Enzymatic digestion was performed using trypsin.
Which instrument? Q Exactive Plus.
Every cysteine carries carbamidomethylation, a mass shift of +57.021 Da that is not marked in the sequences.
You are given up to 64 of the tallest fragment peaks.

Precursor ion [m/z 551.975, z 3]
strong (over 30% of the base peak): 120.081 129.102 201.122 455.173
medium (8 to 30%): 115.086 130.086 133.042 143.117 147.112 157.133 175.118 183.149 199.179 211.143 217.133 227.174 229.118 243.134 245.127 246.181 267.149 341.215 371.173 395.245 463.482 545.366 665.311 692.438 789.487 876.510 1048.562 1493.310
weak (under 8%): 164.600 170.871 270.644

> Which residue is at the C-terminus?
K (lysine).

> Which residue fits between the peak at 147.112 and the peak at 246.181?
Difference 99.069, in line with valine (V) (residue mass 99.068).

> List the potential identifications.
FFCPLISPFVTVVK
Est. probability: 99%

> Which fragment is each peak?
147.112 -> y1 +K | 246.181 -> y2 +V | 545.366 -> y5 +VTV | 692.438 -> y6 +F | 789.487 -> y7 +P | 395.245 -> y7++ | 876.510 -> y8 +S | 455.173 -> b3 +FFC | 665.311 -> b5 +PL | 129.102 -> y1-H2O | 130.086 -> y1-NH3 | 267.149 -> a2 | 183.149 -> internal-PL-CO | 199.179 -> internal-LI-CO | 201.122 -> internal-IS | 211.143 -> internal-PL | 217.133 -> internal-PF-CO | 227.174 -> internal-LI | 245.127 -> internal-PF | 371.173 -> internal-CPL | 120.081 -> Imm-F | 133.042 -> Imm-C(cam)

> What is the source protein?
Phospholipid scramblase (PTTT1_LOCUS33707, A0A8J9T0C1), residues 71 to 84.

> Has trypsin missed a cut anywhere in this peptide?
The peptide contains none.

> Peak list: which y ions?
y1, y2, y5, y6, y7 and y8.

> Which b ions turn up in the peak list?
b3 and b5.